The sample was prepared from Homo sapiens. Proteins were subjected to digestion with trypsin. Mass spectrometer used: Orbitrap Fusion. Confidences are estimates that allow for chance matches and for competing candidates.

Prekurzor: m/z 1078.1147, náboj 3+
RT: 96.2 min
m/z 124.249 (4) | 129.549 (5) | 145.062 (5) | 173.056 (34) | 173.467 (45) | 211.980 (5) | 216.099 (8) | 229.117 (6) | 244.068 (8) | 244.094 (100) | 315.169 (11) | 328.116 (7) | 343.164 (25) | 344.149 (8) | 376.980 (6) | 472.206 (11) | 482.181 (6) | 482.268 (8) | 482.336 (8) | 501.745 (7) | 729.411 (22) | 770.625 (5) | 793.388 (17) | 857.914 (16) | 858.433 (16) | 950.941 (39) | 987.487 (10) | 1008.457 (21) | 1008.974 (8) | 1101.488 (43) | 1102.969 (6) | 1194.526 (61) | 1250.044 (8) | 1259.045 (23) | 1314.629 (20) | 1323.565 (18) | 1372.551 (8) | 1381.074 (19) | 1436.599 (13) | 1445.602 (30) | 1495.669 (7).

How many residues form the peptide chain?
It contains 29 residues.

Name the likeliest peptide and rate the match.
DGAVEDEEGEGEDGEERDPETEEPLWASR
Conf.: very high
Also possible: none

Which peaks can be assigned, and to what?
244.094 b3, 1194.526 y21^2+, 1101.488 y19^2+, 950.941 y16^2+, 173.056 b2, 1445.602 y25^2+, 343.164 b4, 1259.045 y22^2+, 729.411 y6, 1008.457 y17^2+, 1314.629 y11, 1381.074 y24^2+, 1323.565 y23^2+, 793.388 y13^2+, 857.914 y14^2+, 1436.599 y25-18^2+, 315.169 a4, 472.206 b5, 987.487 y8, 1372.551 y24-17^2+, 344.149 internal VED, 216.099 a3, 1250.044 y22-18^2+, 229.117 internal VE, 145.062 a2

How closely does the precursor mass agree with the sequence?
The calculated value is m/z 1078.1151, and the resulting error is -0.4 ppm.

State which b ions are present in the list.
b2, b3, b4 and b5.

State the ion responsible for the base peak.
The identity of the m/z 244.094 peak is b3: the first 3 residues (DGA), charge 1+.

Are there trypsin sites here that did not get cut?
1, located after R17.